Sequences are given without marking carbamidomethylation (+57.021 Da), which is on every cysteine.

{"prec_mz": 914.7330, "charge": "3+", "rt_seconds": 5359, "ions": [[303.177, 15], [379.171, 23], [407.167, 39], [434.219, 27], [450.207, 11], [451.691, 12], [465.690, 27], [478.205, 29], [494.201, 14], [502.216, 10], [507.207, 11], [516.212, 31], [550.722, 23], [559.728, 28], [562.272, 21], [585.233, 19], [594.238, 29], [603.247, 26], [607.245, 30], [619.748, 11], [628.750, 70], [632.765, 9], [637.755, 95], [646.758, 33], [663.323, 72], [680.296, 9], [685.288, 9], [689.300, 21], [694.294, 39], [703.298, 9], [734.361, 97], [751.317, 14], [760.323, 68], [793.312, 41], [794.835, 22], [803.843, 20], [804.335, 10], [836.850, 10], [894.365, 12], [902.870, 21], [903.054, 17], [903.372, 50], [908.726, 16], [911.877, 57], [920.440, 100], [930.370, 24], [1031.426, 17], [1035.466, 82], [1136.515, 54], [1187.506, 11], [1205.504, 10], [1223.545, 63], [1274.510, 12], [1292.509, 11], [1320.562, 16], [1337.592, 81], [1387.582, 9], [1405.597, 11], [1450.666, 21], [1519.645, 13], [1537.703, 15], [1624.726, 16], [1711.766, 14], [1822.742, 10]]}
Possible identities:
#1 (-17.03)-QASHAEGEHTSSSLNSTDWATQMQR, almost certain, 99%
Modified residues: cyclisation to pyroglutamate on the N-terminus | Chemical formula: C111H168N36O44S | Monoisotopic mass: 2741.1736 Da | Precursor error: +1.3 ppm | Backbone bonds with an ion: 19 of 24 | Measured neutral mass: 2741.177 Da | Residues the ladder does not order: Q1-H4, G7-E8, Q24-R25
Peak annotations:
y2 303.177
a4 379.171
b4 407.167
y3 434.219
a5 450.207
b9++ 465.690
b5 478.205
b10-H2O++ 507.207
b10++ 516.212
b11-H2O++ 550.722
b11++ 559.728
y4 562.272
b12-H2O++ 594.238
b12++ 603.247
b6 607.245
b13-H2O++ 637.755
b13++ 646.758
y5 663.323
b14-H2O++ 694.294
b14++ 703.298
y6 734.361
b15-H2O++ 751.317
b15++ 760.323
b8 793.312
b16-H2O++ 794.835
b16++ 803.843
b18-H2O++ 902.870
b18-NH3++ 903.372
p-H2O+++ 908.726
b18++ 911.877
y7 920.440
b9 930.370
b10 1031.426
y8 1035.466
y9 1136.515
y10 1223.545
b13-H2O 1274.510
b13 1292.509
y11-NH3 1320.562
y11 1337.592
b14-H2O 1387.582
b14 1405.597
y12 1450.666
b15 1519.645
y13 1537.703
y14 1624.726
y15 1711.766
b18 1822.742

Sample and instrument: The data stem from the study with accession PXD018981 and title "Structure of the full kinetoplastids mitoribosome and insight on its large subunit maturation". Organisms in this study: Leishmania tarentolae and Trypanosoma cruzi cruzi. Cryo-EM study of mitoribosomes purified from the kinetoplastid parasites Leishmania tarentolae and Trypanosoma cruzi. Proteomics of the purified mitoribosome samples identifies their protein composition. The two species are analysed separately, without a treatment comparison. Digestion of the proteins employed trypsin. Data were collected on Q Exactive.